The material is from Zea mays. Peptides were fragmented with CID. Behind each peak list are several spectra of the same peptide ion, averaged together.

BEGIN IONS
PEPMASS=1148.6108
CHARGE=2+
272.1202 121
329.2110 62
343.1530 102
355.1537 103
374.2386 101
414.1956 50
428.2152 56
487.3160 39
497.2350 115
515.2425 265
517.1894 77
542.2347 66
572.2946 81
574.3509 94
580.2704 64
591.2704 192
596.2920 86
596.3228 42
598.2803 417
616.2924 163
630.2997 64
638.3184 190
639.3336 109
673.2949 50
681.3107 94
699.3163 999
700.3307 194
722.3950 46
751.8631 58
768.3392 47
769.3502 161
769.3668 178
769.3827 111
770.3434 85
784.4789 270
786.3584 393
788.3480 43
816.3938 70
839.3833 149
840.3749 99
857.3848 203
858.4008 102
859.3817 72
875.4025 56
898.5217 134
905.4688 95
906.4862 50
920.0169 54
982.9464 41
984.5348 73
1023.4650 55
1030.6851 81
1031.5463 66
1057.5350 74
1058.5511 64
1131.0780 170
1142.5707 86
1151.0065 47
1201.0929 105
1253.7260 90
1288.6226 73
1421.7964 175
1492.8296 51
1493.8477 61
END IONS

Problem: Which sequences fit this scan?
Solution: [+42.0106]-ASAAATTTSAPAQNLNPLSINIK
P(correct): 99%

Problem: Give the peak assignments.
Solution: 272.1202 [b3], 343.1530 [b4], 374.2386 [y3], 414.1956 [b5], 487.3160 [y4], 497.2350 [b6-H2O], 515.2425 [b6], 574.3509 [y5], 598.2803 [b7-H2O], 616.2924 [b7], 638.3184 [internal PAQNLN], 699.3163 [b8-H2O], 700.3307 [b8-H2O iso1], 784.4789 [y7], 786.3584 [b9-H2O], 857.3848 [b10-H2O], 858.4008 [b10-H2O iso1], 875.4025 [b10], 898.5217 [y8], 1253.7260 [y11], 1421.7964 [y13], 1492.8296 [y14], 1493.8477 [y14 iso1]

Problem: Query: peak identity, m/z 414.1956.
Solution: Identity of m/z 414.1956: b5 - the first 5 residues (ASAAA), charge 1+.